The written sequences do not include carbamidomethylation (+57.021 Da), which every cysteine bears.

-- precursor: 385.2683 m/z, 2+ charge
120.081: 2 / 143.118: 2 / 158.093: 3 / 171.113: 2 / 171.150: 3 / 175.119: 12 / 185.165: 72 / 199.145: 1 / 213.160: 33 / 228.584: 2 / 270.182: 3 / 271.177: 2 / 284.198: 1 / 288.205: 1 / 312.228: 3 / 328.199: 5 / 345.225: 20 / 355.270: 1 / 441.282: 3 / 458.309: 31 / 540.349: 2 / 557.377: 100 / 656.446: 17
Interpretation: LVVLGIR (good)
Monoisotopic mass: 768.5222 Da; Intensity explained: 99%; Residues whose order the peaks leave open: none
Peak identities: 143.118: internal LG-CO | 158.093: y_1-NH3 | 171.113: internal LG | 171.150: internal VV-CO | 175.119: y_1 | 185.165: a_2 | 199.145: internal VV | 213.160: b_2 | 270.182: internal VLG | 271.177: y_2-NH3 | 284.198: internal LGI | 288.205: y_2 | 312.228: b_3 | 328.199: y_3-NH3 | 345.225: y_3 | 441.282: y_4-NH3 | 458.309: y_4 | 540.349: y_5-NH3 | 557.377: y_5 | 656.446: y_6

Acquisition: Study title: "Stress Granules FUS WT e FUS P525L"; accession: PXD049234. The sample is from Homo sapiens. The sample: material: stress granule immunoprecipitate; genotype: FUS P525L; treatment: anti-GFP pull-down (GFP-G3BP1); stress: sodium arsenite 0.5 mM. The peptides result from digestion with trypsin. Setup: Orbitrap Exploris 480, HCD.